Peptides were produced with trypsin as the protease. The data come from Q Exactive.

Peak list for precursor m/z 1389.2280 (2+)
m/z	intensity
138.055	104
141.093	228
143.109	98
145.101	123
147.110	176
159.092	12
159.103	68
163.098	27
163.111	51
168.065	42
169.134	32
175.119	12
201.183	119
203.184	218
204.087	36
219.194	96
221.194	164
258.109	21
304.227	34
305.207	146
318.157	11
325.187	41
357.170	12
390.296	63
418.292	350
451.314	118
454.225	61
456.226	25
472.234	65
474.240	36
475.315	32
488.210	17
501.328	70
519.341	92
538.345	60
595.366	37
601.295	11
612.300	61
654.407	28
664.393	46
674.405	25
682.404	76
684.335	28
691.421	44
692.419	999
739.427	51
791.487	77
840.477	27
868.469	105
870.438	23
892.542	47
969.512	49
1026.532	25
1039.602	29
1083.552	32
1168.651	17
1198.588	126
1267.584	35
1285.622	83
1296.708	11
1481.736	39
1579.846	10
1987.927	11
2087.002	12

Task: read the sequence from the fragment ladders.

The neutral mass calculated from the precursor m/z 1389.2280 and charge 2+ is 2776.441 Da.

Take water plus a proton (19.018) as the start and read the y series from the C-terminus:
y1 451.314: +432.296 = K(+304.21)
y2 538.345: +87.031 = S
y3 595.366: +57.021 = G
y4 692.419: +97.053 = P
y5 791.487: +99.068 = V
y6 892.542: +101.055 = T
y7 1039.602: +147.060 = F
y8 1168.651: +129.049 = E
y9 1296.708: +128.057 = Q
y? 1579.846: +283.138 = possibly P + W (order not shown)
MH+ minus the last y ion: 1197.60 = an unread stretch

b series, read from the N-terminus, beginning at a proton (1.007):
b1 418.292: +417.285 = L/I with the terminal +304.21
b2 519.341: +101.049 = T
b3 682.404: +163.063 = Y
b4 739.427: +57.023 = G
b5 868.469: +129.042 = E
b6 969.512: +101.043 = T
b7 1026.532: +57.020 = G
b8 1083.552: +57.020 = G
b9 1198.588: +115.036 = a mass that would fit D
b10 1285.622: +87.034 = S
b12 1481.736: +196.114 = possibly P + V (order not shown)

So far the sequence reads [iTRAQ8plex]-LTYGETGG[gap 115.036]S[gap 196.114]QEFTVPGSK[iTRAQ8plex], with masses in place of the unread parts. L is written for L/I.

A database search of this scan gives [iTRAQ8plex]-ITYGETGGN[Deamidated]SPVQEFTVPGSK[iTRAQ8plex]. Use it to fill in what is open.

N[Deamidated] accounts for the 115.036 gap (calc. 115.027).
PV accounts for the 196.114 gap (calc. 196.121).
Total: 2776.438 Da calculated, 2776.441 Da from the precursor.

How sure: firm
Peak assignments: 258.109 (QE internal), 325.187 (PVQ internal), 390.296 (a1), 418.292 (b1), 451.314 (y1), 454.225 (PVQE internal), 501.328 (b2-H2O), 519.341 (b2), 538.345 (y2), 595.366 (y3), 601.295 (PVQEF internal), 654.407 (a3), 664.393 (b3-H2O), 674.405 (y4-H2O), 682.404 (b3), 692.419 (y4), 739.427 (b4), 791.487 (y5), 840.477 (a5), 868.469 (b5), 892.542 (y6), 969.512 (b6), 1026.532 (b7), 1039.602 (y7), 1083.552 (b8), 1168.651 (y8), 1198.588 (b9), 1267.584 (b10-H2O), 1285.622 (b10), 1296.708 (y9), 1481.736 (b12), 1579.846 (y12)